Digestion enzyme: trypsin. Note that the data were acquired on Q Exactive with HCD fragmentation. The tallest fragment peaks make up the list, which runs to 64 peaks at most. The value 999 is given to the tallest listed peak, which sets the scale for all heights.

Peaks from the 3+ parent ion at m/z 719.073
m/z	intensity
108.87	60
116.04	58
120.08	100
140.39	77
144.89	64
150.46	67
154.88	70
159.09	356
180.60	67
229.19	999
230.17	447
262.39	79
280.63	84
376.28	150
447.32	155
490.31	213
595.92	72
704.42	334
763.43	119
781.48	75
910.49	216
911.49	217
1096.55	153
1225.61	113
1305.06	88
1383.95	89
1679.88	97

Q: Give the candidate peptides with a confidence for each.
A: (tmt)-LEFGSFWELIGEAAK(tmt) 0.99

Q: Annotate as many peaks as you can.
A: 120.08 [immonium F]; 159.09 [immonium W]; 230.17 [cleaved tag]; 376.28 [y1]; 447.32 [y2]; 704.42 [y5]; 763.43 [b5]; 910.49 [b6]; 911.49 [b6+i]; 1225.61 [b8]

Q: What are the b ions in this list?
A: b5, b6 and b8.

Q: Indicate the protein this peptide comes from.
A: Protein S100-A14 (S100a14, Q9D2Q8, Mus musculus), residues 79 to 93.

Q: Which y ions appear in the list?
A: y1, y2 and y5.